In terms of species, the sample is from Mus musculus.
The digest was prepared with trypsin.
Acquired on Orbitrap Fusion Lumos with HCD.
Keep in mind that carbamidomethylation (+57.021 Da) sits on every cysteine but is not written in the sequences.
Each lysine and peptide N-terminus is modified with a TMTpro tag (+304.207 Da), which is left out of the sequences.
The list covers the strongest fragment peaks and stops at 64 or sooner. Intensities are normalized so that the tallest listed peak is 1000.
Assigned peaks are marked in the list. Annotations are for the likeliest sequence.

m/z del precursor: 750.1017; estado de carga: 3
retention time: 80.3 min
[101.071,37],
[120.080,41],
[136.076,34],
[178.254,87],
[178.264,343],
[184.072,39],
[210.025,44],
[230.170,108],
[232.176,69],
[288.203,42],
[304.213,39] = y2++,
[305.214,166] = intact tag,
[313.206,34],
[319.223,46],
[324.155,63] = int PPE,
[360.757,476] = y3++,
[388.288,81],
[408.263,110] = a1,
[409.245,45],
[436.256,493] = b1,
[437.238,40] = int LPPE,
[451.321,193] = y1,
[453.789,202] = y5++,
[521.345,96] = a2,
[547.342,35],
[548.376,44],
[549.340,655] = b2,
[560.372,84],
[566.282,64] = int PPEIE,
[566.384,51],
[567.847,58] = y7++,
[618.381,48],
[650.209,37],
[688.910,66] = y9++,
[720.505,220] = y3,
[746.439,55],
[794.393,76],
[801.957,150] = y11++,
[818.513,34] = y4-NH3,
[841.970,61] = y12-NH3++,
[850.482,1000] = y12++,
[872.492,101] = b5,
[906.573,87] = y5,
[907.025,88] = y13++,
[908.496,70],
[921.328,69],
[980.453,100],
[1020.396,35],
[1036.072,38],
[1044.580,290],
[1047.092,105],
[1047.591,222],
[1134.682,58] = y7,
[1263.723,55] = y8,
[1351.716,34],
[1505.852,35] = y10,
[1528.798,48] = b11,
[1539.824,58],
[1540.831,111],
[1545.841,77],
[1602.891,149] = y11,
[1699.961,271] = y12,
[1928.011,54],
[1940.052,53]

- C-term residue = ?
  Lysine, symbol K.

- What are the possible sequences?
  {"MLPPEIELDADLRK": "99%"}